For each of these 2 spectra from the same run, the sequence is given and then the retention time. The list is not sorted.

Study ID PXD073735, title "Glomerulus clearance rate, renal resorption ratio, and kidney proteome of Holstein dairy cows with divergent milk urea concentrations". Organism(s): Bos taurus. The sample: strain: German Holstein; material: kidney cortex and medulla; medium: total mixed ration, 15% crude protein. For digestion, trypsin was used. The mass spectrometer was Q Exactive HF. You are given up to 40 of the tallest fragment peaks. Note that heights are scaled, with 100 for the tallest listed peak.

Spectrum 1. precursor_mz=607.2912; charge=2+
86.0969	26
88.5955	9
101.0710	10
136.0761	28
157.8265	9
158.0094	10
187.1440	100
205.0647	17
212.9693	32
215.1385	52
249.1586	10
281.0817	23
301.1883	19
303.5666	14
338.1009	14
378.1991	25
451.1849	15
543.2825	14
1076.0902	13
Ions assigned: 86.10 is imm(L/I), 101.07 is imm(Q), 136.08 is imm(Y), 187.14 is a2, 205.06 is GM(+15.99) internal, 215.14 is b2, 281.08 is y2, 338.10 is y3, 378.20 is b3, 451.18 is y4
Candidates, best first:
1. TIYISGQLGM(+15.99)D: 99%
Elution time: 57.5 minutes

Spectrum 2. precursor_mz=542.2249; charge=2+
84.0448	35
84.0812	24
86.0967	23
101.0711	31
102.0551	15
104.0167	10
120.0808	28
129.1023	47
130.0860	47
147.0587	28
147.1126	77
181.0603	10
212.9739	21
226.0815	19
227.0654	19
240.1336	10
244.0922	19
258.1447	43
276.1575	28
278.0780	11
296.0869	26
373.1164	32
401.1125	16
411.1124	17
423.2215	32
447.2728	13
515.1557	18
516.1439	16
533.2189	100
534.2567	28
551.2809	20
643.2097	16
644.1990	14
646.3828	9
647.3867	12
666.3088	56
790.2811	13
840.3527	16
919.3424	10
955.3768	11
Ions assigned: 84.04 is imm(E-H2O), 84.08 is imm(K-NH3), 101.07 is a1, 102.06 is imm(E), 120.08 is imm(F), 129.10 is y1-H2O, 130.09 is y1-NH3, 147.11 is y1, 226.08 is b2-H2O, 227.07 is b2-NH3, 244.09 is b2, 258.14 is y2-H2O, 276.16 is y2, 401.11 is b3-NH3, 423.22 is y3, 515.16 is b4-H2O, 516.14 is b4-NH3, 533.22 is precursor-H2O 2+, 534.26 is y4-NH3, 551.28 is y4, 643.21 is b5-H2O, 644.20 is b5-NH3, 666.31 is y5, 790.28 is b6-H2O, 840.35 is y6, 955.38 is y7
Candidates, best first:
1. QN(+0.98)C(+71.04)DQFEK: 98%
Elution time: 21.3 minutes